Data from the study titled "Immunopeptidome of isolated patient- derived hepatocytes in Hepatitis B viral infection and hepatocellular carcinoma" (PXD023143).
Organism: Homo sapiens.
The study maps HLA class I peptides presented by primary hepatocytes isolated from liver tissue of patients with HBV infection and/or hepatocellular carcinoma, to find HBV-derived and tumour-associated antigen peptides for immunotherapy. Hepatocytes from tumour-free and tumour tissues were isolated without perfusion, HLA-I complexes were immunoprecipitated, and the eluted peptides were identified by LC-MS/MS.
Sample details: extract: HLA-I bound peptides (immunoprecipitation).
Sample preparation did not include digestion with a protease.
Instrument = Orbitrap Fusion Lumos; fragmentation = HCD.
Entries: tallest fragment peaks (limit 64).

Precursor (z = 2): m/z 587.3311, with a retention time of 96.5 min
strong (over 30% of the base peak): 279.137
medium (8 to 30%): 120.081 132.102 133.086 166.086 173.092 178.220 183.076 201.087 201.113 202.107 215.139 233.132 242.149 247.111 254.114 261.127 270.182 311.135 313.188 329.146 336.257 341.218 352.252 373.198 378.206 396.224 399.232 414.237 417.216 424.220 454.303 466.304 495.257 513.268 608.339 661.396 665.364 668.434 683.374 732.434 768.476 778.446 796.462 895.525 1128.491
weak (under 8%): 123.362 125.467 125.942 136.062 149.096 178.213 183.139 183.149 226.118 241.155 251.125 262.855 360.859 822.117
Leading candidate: EAAGLALGLVM[Oxidation]L 0.99
Modifications: oxidation on M11 | Cleavages seen: 8 of 11 | From protein: 26S proteasome non-ATPase regulatory subunit 1 (PSMD1, Q99460) | Protein positions: 510-521 | Residues whose order the peaks leave open: E1-A2, A3-G4, L7-G8
Peaks accounted for:
* 279.137 = y2
* 215.139 = y2-CH4SO
* 378.206 = y3
* 424.220 = b5-H2O
* 173.092 = a2
* 311.135 = b4-H2O
* 683.374 = b8
* 261.127 = y2-H2O
* 513.268 = b6
* 201.087 = b2
* 665.364 = b8-H2O
* 417.216 = internal-GLVM[Oxidation]
* 132.102 = y1
* 247.111 = internal-VM[Oxidation]
* 270.182 = internal-GLV
* 313.188 = internal-AAGL
* 668.434 = y7-CH4SO
* 796.462 = b9
* 254.114 = b3-H2O
* 242.149 = internal-AGL
* 778.446 = b9-H2O
* 495.257 = b6-H2O
* 661.396 = y6
* 608.339 = b7-H2O
* 732.434 = y7
* 895.525 = b10
* 329.146 = b4
* 183.076 = b2-H2O